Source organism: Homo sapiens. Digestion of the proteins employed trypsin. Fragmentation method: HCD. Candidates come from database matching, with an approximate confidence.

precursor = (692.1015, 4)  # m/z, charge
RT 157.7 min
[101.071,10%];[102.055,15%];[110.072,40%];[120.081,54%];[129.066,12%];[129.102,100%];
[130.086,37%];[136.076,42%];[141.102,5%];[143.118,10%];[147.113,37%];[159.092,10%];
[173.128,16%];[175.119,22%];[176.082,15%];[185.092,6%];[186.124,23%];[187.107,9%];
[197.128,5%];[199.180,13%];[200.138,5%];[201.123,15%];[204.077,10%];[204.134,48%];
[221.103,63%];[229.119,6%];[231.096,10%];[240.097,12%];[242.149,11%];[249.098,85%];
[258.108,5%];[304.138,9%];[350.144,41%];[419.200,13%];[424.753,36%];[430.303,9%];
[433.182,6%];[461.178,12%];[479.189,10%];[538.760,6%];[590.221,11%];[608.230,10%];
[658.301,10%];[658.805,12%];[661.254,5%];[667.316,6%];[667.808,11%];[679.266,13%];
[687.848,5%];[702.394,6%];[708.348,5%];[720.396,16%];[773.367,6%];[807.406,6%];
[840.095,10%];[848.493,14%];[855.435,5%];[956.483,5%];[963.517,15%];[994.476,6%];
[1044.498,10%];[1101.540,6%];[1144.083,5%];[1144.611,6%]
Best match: (pyro)-QHTEEAIRQQEVEQLDFRDLLGK
Match confidence: 99%
Chemical formula: C119H189N35O41
Monoisotopic mass: 2764.3780 Da
Error: -0.4 ppm
Bonds covered: 12 of 22
Protein: Myosin light chain kinase, smooth muscle (MYLK, Q15746)
Protein's organism: Homo sapiens
Observed mass: 2764.377 Da
Order not shown by the fragments: Q1-H2, I7-Q9, Q10-E11, V12-L15, F17-D19
Marked peaks: Imm-Q (101.071), Imm-E (102.055), Imm-H (110.072), Imm-F (120.081), y1-H2O+ (129.102), y1-NH3+ (130.086), y1+ (147.113), y2-H2O+ (186.124), y2-NH3+ (187.107), int(EV-CO) (201.123), y2+ (204.134), a2+ (221.103), int(EV) (229.119), b4-H2O++ (231.096), b4++ (240.097), int(QL) (242.149), b2+ (249.098), int(QE) (258.108), b3+ (350.144), int(DFR) (419.200), y7++ (424.753), y4+ (430.303), b4-H2O+ (461.178), b4+ (479.189), b9++ (538.760), b5-H2O+ (590.221), b5+ (608.230), b11-H2O++ (658.301), b11-NH3++ (658.805), b6-H2O+ (661.254), b11++ (667.316), b6+ (679.266), prec-NH3++++ (687.848), y7+ (848.493), y8+ (963.517)